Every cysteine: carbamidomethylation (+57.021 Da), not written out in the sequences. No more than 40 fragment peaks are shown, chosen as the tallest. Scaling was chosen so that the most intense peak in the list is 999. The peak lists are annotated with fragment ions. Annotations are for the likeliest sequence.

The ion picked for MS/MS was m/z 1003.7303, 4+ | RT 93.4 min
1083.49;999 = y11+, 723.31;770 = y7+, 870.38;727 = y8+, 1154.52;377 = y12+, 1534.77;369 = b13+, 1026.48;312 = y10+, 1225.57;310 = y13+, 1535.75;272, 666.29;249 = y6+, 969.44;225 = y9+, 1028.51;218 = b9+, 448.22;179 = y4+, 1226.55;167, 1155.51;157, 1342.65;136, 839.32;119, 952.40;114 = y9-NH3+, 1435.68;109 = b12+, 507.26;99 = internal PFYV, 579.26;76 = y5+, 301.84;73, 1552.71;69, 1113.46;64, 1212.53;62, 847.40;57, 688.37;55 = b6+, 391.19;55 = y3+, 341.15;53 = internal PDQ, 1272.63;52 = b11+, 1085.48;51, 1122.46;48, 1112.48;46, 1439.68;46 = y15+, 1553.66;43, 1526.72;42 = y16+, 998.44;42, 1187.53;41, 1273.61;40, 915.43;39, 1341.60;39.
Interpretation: LGFQNKPDQPFYVPYNTM(ox)TDLSTLAAGGVFGSMGSER
Estimated confidence: 0.99
Runners-up: none found
Modifications: oxidation on M18; Monoisotopic mass: 4010.8819 Da; Precursor mass error: +2.5 ppm; Intensity explained: 78%; Protein: Carboxypeptidase (SMACR_06613, A0A8S8ZLP6); Species: Sordaria macrospora; Order not shown by the fragments: L1-K6, P7-Q9, P10-F11, P14-L21, T23-L24, S35-R37

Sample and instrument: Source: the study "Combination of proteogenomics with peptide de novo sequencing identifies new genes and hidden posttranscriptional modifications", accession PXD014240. This sample is of Sordaria macrospora origin. Cleaved with trypsin.